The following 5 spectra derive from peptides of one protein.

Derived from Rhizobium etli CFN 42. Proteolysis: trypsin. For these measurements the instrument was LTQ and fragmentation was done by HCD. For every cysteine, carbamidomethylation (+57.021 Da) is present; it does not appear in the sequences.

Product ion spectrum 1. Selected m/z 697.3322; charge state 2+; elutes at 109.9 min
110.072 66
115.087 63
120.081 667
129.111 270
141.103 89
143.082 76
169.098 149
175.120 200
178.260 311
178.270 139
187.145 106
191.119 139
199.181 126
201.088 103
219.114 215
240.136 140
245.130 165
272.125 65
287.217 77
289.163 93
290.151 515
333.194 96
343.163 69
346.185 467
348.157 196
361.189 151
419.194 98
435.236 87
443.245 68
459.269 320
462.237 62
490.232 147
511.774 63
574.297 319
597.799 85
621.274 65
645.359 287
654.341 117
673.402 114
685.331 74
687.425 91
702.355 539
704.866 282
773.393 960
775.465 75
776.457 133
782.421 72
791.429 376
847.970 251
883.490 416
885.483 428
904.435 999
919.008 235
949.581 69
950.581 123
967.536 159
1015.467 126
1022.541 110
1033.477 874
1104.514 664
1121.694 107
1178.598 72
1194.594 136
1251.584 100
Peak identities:
904.435: y_9
773.393: y_8
1033.477: y_10
120.081: imm F
1104.514: y_11
702.355: y_7
290.151: b_3
346.185: y_4
459.269: y_5
574.297: y_6
219.114: int(AF)
175.120: y_1
348.157: int(FAE)
361.189: b_4
490.232: b_5
191.119: int(AF-CO)
1015.467: y_10-H2O
201.088: int(AE)
1251.584: y_12
419.194: int(AFAE)
333.194: a_4
289.163: y_3
143.082: b_2
685.331: y_7-NH3
343.163: int(DIGG)
621.274: b_6
115.087: a_2
462.237: a_5
Peptide candidates:
1) AAFAEMAQDIGGGR [0.99]

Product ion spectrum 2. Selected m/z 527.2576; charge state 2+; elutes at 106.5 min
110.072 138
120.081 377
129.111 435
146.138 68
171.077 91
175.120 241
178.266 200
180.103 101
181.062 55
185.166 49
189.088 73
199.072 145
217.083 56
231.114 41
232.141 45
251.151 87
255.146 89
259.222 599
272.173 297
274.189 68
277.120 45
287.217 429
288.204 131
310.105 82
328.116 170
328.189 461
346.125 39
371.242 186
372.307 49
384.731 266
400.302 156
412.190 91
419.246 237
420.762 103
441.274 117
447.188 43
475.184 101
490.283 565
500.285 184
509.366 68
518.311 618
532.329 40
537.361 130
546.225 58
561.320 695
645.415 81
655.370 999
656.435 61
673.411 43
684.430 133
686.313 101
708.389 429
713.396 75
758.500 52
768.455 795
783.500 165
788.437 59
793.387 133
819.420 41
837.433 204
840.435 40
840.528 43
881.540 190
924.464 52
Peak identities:
561.320: y_5
490.283: y_4
708.389: y_6
120.081: imm F
175.120: y_1
419.246: y_3
837.433: y_7
328.116: b_3-H2O
199.072: b_2-H2O
288.204: y_2
475.184: b_4-H2O
189.088: a_2
546.225: b_5-H2O
217.083: b_2
924.464: y_8
819.420: y_7-H2O
346.125: b_3
Peptide candidates:
1) ESEFAAMLR [0.99]

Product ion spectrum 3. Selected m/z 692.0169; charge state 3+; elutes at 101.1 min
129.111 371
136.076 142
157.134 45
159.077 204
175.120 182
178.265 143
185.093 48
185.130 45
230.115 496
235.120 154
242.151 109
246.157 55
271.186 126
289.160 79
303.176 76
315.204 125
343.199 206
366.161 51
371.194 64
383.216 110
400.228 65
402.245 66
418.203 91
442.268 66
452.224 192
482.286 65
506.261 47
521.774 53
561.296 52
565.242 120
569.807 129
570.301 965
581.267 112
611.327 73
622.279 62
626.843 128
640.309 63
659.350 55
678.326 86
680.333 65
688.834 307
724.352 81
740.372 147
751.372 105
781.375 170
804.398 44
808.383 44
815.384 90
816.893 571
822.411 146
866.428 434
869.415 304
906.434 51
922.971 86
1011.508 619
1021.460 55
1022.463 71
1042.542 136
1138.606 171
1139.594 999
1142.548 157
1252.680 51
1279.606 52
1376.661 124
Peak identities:
1011.508: y_9
816.893: y_15^2+
230.115: b_3
866.428: y_16^2+
688.834: y_12^2+
343.199: b_4
159.077: b_2
175.120: y_1
781.375: y_14^2+
1142.548: y_10
235.120: int(PH)
315.204: a_4
1376.661: y_12
565.242: y_5
242.151: int(GAL)
815.384: y_7
922.971: y_17^2+
678.326: y_6
724.352: y_13^2+
442.268: b_5
640.309: y_11^2+
1279.606: y_11
366.161: int(PHM)
506.261: y_9^2+
185.130: int(AL)
157.134: int(AL-CO)
808.383: y_15-NH3^2+
Peptide candidates:
1) TGALVANAPHMPVHLGSMDR [0.99]

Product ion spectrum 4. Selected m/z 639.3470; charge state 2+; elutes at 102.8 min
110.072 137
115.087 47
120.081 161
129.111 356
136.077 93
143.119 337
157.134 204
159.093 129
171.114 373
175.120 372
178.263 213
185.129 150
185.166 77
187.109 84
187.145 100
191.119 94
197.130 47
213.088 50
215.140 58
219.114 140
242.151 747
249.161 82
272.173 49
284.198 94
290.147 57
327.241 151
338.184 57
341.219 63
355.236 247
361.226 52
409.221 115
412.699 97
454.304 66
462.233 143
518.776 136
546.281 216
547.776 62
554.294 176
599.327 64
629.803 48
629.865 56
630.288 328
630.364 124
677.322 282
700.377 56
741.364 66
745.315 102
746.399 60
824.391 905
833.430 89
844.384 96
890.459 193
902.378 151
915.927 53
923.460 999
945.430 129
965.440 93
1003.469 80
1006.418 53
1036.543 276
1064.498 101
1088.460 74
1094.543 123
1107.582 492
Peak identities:
923.460: y_7
824.391: y_6
242.151: b_3
1107.582: y_9
171.114: b_2
175.120: y_1
143.119: a_2
677.322: y_5
1036.543: y_8
355.236: b_4
546.281: y_4
157.134: int(AI-CO)
554.294: y_9^2+
120.081: imm F
327.241: a_4
185.129: int(AI)
462.233: y_7^2+
110.072: imm H
518.776: y_8^2+
409.221: y_3
412.699: y_6^2+
284.198: int(VAI)
136.077: imm Y
454.304: b_5
338.184: y_2
Peptide candidates:
1) AVAIVFMHAYR [0.99]

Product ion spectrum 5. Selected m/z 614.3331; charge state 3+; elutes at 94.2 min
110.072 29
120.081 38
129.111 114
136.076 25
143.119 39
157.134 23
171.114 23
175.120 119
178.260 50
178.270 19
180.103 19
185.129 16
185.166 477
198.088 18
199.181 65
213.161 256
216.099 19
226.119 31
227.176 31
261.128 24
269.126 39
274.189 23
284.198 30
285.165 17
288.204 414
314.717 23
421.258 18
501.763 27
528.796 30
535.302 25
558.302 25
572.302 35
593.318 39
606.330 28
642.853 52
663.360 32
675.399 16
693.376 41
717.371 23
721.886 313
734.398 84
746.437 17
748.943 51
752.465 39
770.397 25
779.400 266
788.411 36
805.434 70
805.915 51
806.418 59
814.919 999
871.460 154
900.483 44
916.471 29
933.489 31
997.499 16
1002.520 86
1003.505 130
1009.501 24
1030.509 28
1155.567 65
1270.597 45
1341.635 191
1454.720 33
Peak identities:
814.919: y_15^2+
185.166: a_2
288.204: y_2
721.886: y_13^2+
779.400: y_14^2+
213.161: b_2
871.460: y_16^2+
175.120: y_1
806.418: y_15-H2O^2+ isotope
642.853: y_11^2+
805.915: y_15-H2O^2+
900.483: y_8
693.376: y_12^2+
593.318: y_10^2+
143.119: int(LG-CO)
528.796: y_9^2+
284.198: b_3
770.397: y_14-H2O^2+
171.114: int(LG)
157.134: int(LA-CO)
185.129: int(LA)
Peptide candidates:
1) VLADGTVERPLGETDLR [0.99]

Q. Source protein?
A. Probable N-methylhydantoinase (ATP-hydrolyzing)/5-oxoprolinase protein (RHE_PE00300, Q2K0U1).

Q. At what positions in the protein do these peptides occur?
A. VLADGTVERPLGETDLR (131-147), AVAIVFMHAYR (160-170), AAFAEMAQDIGGGR (399-412), TGALVANAPHMPVHLGSMDR (735-754), ESEFAAMLR (850-858).

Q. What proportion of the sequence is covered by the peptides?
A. 6% (71 of 1203 residues).